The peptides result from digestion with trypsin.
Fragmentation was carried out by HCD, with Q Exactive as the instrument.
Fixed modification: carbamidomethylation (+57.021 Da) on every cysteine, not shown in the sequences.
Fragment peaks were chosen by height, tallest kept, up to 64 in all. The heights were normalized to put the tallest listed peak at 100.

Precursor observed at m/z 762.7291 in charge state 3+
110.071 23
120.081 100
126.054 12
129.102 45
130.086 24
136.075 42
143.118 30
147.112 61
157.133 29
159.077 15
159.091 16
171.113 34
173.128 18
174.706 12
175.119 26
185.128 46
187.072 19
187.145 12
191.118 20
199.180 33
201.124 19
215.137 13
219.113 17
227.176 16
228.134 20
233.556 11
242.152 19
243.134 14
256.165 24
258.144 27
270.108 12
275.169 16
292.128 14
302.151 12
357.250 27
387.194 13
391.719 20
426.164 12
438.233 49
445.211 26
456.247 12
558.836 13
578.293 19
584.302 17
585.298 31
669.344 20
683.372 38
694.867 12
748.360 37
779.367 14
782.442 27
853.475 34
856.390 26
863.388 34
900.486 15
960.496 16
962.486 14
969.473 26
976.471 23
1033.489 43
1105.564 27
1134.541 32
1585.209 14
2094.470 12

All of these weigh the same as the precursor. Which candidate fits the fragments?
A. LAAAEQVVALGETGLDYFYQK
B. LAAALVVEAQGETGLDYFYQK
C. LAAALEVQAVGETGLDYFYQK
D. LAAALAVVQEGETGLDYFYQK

LAAAEQVVALGETGLDYFYQK, option A. Matched b and y ions by option: 16 for A, 11 for B, 11 for C and 11 for D.

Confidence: firm
Annotated peaks:
147.112 → y1
275.169 → y2
438.233 → y3
585.298 → y4
748.360 → y5
863.388 → y6
976.471 → y7
1033.489 → y8
1134.541 → y9
185.128 → b2
256.165 → b3
456.247 → b5
584.302 → b6
683.372 → b7
782.442 → b8
853.475 → b9
129.102 → y1-18
130.086 → y1-17
258.144 → y2-17
157.133 → a2
143.118 → int VA-28
159.077 → int TG
171.113 → int VA
187.072 → int GE
228.134 → int QV
242.152 → int ALG
292.128 → int YQ
426.164 → int DYF
120.081 → immonium F
136.075 → immonium Y